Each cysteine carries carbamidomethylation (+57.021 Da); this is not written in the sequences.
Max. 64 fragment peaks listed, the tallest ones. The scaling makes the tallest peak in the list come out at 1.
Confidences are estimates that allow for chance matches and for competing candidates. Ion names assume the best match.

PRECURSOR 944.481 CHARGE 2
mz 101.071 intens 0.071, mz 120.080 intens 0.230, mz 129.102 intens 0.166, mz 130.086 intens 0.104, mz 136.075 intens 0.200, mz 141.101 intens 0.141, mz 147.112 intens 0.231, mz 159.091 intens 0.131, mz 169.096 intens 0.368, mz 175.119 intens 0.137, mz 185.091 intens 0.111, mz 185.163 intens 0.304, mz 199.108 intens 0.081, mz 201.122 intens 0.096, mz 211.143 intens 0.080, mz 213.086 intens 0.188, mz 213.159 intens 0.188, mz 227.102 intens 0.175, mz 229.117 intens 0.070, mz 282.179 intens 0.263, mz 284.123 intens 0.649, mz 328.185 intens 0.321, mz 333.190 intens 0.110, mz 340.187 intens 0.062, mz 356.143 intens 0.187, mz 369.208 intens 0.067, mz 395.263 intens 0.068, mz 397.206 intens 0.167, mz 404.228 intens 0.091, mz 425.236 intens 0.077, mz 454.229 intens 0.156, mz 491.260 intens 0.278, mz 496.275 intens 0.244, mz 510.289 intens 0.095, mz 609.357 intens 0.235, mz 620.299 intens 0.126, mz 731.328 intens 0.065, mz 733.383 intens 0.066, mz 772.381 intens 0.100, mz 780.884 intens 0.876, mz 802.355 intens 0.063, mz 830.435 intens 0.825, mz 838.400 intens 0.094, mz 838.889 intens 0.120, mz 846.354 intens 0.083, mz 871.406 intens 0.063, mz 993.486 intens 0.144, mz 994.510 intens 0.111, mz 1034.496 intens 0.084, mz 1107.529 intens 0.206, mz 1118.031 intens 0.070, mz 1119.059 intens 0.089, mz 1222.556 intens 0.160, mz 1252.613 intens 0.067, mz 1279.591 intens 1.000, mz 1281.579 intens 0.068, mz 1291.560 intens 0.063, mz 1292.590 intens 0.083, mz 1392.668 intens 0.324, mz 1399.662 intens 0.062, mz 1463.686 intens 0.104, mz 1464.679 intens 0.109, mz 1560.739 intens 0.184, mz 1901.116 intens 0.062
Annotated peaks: {"147.112": "y1", "333.190": "y2", "404.228": "y3", "491.260": "y4", "620.299": "y5", "733.383": "y6", "830.435": "y7", "993.486": "y8", "1107.529": "y9", "1222.556": "y10", "1279.591": "y11", "1392.668": "y12", "1560.739": "y14", "780.884": "y14^2", "838.400": "y15^2", "213.159": "b2", "328.185": "b3", "425.236": "b4", "496.275": "b5", "609.357": "b6", "129.102": "y1-H2O", "130.086": "y1-NH3", "772.381": "y14-NH3^2", "185.163": "a2", "141.101": "int PA-CO", "169.096": "int PA", "185.091": "int DP-CO", "211.143": "int PL", "213.086": "int DP", "282.179": "int PAL", "284.123": "int DPA", "340.187": "int PLE", "397.206": "int DPAL", "454.229": "int PALGD", "136.075": "Imm-Y", "159.091": "Imm-W"}
Possible peptides:
1. LVDPALGDNYPLESAWK, 0.99
Bond coverage: 15 of 16
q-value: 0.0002
Neutral mass: 1886.947 Da

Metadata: The material is from Marchantia polymorpha. Recorded for this sample: run type: fraction series; material: thallus with rhizoids; pooled conditions: Tak-1, Tak-2, Mpfer-1, Mpmri-1; extract: strong cation exchange fractionation; fraction: SCX fraction 6. Proteins were digested with trypsin. Fragmentation: HCD; instrument: Q Exactive Plus.